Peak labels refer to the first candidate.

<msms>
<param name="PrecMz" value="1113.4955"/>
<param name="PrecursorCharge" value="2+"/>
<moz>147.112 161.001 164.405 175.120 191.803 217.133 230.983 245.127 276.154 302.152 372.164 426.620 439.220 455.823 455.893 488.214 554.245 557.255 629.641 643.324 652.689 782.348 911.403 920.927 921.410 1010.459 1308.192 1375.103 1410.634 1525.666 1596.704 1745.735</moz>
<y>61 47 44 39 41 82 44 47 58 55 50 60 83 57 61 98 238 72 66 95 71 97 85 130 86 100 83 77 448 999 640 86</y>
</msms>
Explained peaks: 175.120 is y1, 245.127 is y2-NH3, 1010.459 is y9, 1410.634 is y13, 1525.666 is y14, 1596.704 is y15
ID: SPSATADADVSDVQSMDSSLSR
Probability: 60%
Observed mass: 2224.976 Da

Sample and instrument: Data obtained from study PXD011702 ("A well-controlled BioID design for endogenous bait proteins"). Sample organism: Homo sapiens. The study develops a BioID proximity-labelling design for endogenous p53 in which a T2A-BirA* module is knocked into the TP53 locus and a base editor converts T2A cleavage into a p53-BirA* fusion, giving isogenic control and bait populations. Endogenous-design samples are compared with forced overexpression of p53-BirA* and parental controls by label-free quantification after doxorubicin treatment, in biological triplicate. Sample conditions: strain: HCT116; material: cells; treatment: doxorubicin and biotin; dose: doxorubicin 1 µM; biotin 50 µM; time: 24 h; medium: McCoy's 5A with dialyzed FBS; extract: streptavidin enrichment of biotinylated proteins. The protease here was trypsin. Measured on Q Exactive. These are deconvoluted peaks, so an ion of higher charge, the precursor included, can appear at its 1+ m/z.